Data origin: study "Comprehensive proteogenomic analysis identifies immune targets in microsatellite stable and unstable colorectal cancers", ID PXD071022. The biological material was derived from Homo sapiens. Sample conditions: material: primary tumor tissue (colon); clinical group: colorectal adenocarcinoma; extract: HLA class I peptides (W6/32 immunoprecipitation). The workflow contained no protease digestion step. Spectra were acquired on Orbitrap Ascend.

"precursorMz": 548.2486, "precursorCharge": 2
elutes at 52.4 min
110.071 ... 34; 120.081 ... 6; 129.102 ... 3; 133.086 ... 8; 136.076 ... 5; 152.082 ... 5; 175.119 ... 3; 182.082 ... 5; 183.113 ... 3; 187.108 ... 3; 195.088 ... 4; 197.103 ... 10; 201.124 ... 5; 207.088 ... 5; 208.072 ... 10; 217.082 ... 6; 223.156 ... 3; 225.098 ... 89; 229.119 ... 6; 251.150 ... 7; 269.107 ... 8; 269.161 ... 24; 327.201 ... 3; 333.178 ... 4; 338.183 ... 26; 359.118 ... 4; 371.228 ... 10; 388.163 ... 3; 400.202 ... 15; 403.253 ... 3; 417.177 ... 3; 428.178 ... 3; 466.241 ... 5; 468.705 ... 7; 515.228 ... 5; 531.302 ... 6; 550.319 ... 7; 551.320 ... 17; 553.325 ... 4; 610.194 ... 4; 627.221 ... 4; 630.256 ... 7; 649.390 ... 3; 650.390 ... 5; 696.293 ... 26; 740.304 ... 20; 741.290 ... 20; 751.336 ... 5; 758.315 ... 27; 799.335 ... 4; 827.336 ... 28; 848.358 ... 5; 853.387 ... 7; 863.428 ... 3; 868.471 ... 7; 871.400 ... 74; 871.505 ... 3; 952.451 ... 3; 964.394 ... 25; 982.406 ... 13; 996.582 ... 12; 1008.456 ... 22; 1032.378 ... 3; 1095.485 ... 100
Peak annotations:
y(2) 269.16
y(3) 400.20
y(4) 515.23
y(5) 630.26
y(6) 758.32
y(7) 871.40
y(8) 1008.46
b(2) 225.10
b(3) 338.18
b(4) 466.24
b(6) 696.29
b(7) 827.34
b(8) 964.39
y(2)-H2O 251.15
y(6)-H2O 740.30
y(6)-NH3 741.29
y(7)-H2O 853.39
b(2)-H2O 207.09
a(2) 197.10
p 1095.49
int. MH 269.11
int. QDD 359.12
immonium H 110.07
Proposed sequence: SHIQDDMHL (very strong)
Mods: none
Calculated mass: 1094.4815 Da
Matched intensity: 73%
Bonds covered: 8 of 8
Species: Homo sapiens
Precursor neutral mass: 1094.483 Da
Order taken from the database: none